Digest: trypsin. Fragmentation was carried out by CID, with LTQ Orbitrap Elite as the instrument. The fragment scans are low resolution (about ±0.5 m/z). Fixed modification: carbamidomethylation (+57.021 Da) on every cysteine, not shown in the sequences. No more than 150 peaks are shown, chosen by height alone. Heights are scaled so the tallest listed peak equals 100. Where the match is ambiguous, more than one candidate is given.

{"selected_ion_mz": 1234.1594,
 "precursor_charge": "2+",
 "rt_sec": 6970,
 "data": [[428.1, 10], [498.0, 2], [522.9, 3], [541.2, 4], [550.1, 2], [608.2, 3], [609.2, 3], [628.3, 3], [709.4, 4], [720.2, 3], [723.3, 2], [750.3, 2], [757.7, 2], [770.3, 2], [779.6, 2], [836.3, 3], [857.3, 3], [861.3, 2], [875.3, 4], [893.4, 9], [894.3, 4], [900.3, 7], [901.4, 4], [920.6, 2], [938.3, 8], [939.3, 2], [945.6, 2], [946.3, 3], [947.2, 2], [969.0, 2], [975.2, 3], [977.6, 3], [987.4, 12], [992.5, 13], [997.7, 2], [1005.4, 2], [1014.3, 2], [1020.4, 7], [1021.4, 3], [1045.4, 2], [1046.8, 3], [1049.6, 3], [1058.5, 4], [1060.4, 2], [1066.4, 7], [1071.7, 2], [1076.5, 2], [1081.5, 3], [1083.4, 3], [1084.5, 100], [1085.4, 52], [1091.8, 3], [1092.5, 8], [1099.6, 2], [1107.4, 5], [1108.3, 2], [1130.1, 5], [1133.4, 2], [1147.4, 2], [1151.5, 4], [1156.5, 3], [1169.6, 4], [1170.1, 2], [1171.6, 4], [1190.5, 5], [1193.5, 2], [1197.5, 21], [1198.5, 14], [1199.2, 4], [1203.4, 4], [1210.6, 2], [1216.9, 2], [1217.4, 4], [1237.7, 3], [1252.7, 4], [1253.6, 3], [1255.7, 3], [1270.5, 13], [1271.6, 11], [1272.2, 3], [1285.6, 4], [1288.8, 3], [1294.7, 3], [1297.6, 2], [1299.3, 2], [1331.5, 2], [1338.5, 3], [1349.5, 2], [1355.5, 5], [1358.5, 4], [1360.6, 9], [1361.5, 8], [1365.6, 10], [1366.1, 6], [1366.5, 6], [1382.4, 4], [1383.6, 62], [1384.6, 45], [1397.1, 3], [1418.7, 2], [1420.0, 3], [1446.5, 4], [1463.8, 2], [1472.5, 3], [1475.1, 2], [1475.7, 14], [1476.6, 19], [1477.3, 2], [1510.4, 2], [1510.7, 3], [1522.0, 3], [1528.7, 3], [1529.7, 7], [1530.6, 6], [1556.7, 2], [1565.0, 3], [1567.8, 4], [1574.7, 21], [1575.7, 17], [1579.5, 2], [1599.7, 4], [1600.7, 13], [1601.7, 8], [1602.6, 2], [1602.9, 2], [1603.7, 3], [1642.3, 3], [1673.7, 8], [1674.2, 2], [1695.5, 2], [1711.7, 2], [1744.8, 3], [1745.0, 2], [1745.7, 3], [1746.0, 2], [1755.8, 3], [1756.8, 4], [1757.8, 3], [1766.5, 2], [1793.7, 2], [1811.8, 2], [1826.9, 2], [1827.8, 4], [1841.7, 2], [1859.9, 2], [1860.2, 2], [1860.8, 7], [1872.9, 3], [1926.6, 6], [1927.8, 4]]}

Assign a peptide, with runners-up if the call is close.
1) GVQPLLDAVVDYLPSPM[Oxidation]DIPAIK 0.99

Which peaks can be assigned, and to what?
428.1 = y4 | 541.2 = y5 | 900.3 = y8 | 987.4 = y9 | 1084.5 = y10 | 1197.5 = y11 | 1360.6 = y12 | 1475.7 = y13 | 1574.7 = y14 | 1673.7 = y15 | 1744.8 = y16 | 1859.9 = y17 | 1092.5 = y20++ | 608.2 = b6 | 723.3 = b7 | 893.4 = b9 | 992.5 = b10 | 1270.5 = b12 | 1383.6 = b13 | 1811.8 = b17 | 1066.4 = y10-H2O | 1556.7 = y14-H2O | 875.3 = b9-H2O | 1365.6 = b13-H2O | 894.3 = b9 isotope | 901.4 = y8 isotope | 1085.4 = y10 isotope | 1198.5 = y11 isotope | 1271.6 = b12 isotope | 1361.5 = y12 isotope | 1384.6 = b13 isotope | 1575.7 = y14 isotope

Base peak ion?
The ion observed at m/z 1084.5 is y10. It represents the last 10 residues (PSPMDIPAIK), charge 1+.

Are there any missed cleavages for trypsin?
Zero.

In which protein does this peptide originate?
Elongation factor G (fusA, B5ZYT2, Rhizobium leguminosarum), residues 272 to 294; it is shared, with other genes numbering 1.

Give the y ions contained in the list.
y4, y5, y8, y9, y10, y11, y12, y13, y14, y15, y16, y17 and y20.